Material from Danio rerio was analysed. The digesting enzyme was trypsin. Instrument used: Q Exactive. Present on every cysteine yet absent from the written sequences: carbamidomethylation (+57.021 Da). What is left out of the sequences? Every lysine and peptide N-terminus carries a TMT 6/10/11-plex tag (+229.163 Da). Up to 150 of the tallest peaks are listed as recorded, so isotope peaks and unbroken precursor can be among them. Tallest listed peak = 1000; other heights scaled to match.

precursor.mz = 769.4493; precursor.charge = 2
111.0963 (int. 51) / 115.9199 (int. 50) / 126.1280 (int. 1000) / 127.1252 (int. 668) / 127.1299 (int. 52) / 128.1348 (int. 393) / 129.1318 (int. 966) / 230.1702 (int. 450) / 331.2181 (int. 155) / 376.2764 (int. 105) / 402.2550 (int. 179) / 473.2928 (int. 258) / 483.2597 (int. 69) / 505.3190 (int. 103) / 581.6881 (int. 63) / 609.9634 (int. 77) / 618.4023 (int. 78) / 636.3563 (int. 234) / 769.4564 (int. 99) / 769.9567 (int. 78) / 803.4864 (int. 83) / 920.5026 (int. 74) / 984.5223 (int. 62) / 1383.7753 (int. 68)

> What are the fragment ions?
376.28 = y1 +K, 505.32 = y2 +E, 618.40 = y3 +I, 803.49 = y5 +NA, 331.22 = b1 +T, 402.26 = b2 +A, 473.29 = b3 +A, 636.36 = b4 +Y, 920.50 = b7 +VNA, 769.46 = precursor++, 230.17 = whole tag, 126.13 = tag reporter, 127.13 = tag reporter, 127.13 = tag reporter, 128.13 = tag reporter, 129.13 = tag reporter, 769.96 = precursor++ iso1

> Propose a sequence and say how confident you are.
* TAAYVNAIEK - 99%

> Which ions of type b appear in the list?
b1, b2, b3, b4 and b7.

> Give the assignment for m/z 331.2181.
m/z 331.2181 represents b1, namely the first residue (T), charge 1+.

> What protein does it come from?
Glutamate dehydrogenase 1, mitochondrial (glud1a, Q6NZ29), residues 522 to 531; the same sequence is also encoded elsewhere (other genes: 1).

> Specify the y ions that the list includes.
y1, y2, y3 and y5.